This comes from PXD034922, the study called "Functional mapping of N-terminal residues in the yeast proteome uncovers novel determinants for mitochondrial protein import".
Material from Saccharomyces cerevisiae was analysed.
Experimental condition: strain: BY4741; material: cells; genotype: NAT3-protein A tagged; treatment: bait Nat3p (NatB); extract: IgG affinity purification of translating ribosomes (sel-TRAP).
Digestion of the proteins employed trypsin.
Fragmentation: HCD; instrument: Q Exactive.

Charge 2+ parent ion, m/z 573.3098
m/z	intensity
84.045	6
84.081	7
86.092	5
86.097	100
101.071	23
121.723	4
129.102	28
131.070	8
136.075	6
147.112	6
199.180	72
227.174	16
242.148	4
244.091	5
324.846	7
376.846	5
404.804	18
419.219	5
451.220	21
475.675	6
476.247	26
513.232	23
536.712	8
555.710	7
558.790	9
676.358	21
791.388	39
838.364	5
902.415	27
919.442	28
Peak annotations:
m/z 84.045: imm Q-NH3
m/z 84.081: imm K-NH3
m/z 86.097: imm L/I
m/z 101.071: imm Q
m/z 129.102: y1-H2O
m/z 147.112: y1
m/z 199.180: a2
m/z 227.174: b2
m/z 242.148: internal LQ
m/z 244.091: internal QD
m/z 419.219: y4
m/z 451.220: y9-H2O^2
m/z 476.247: y5
m/z 676.358: y7
m/z 791.388: y8
m/z 902.415: y9-NH3
m/z 919.442: y9
Suggested sequence: LLQDSLGGNTK
Probability: 0.99
PTMs: none
Molecular formula: C48H84N14O18
Monoisotopic mass: 1144.6088 Da
Matched intensity: 80%
Bonds covered: 6 of 10
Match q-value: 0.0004
From protein: Kinesin-like protein CIN8 (CIN8, P27895)
Residues: 437-447
Taxon: Saccharomyces cerevisiae